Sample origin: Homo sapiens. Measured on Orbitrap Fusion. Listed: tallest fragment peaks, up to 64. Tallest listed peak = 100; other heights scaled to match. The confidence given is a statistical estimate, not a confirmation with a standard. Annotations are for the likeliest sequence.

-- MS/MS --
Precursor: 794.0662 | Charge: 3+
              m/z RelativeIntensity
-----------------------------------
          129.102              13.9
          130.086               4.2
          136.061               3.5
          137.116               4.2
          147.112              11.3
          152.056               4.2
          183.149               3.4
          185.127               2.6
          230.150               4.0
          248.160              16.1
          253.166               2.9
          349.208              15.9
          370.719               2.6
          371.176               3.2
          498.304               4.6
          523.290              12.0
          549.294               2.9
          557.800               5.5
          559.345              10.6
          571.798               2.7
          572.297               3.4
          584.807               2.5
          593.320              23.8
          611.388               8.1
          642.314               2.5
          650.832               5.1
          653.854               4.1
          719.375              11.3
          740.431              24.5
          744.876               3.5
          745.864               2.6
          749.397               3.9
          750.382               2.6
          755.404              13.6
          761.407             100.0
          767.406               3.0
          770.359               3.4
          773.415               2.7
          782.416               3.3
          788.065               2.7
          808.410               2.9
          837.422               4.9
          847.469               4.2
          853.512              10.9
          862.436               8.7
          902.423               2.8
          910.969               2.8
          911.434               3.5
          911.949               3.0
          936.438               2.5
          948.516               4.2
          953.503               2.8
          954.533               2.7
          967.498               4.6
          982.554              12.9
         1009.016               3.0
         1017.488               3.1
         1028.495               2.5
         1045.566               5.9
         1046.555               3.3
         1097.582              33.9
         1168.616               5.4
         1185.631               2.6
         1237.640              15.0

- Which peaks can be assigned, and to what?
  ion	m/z
parent-H3PO4^3	761.407
b9	1097.582
b6	740.431
y11-H3PO4^2	593.320
y2	248.160
y3	349.208
b11-H3PO4	1237.640
y1-H2O	129.102
b8	982.554
y9^2	523.290
y1	147.112
y6	719.375
b7	853.512
y5	559.345
b15-H3PO4^2	862.436
b5	611.388
y9	1045.566
y10-H3PO4^2	557.800
b10	1168.616
y12-H3PO4^2	650.832
b4	498.304
b17-H3PO4^2	967.498
y7	847.469
y8	948.516
y1-NH3	130.086
y2-H2O	230.150
b15^2	911.434
b14-H3PO4^2	782.416
y9+i	1046.555
internal C(+57.02)PI	371.176
b15^2+i	911.949
b2-NH3	253.166
b9^2	549.294
b16-H3PO4^2	910.969
b15-H2O^2	902.423
parent-H2O^3	788.065
b6^2	370.719
y11-H3PO4	1185.631
b10^2	584.807
y11^2	642.314

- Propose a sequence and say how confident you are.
  LREVIEIEDAS(+79.97)PTKC(+57.02)PITTK
P(correct): 99%
Competing matches: nothing close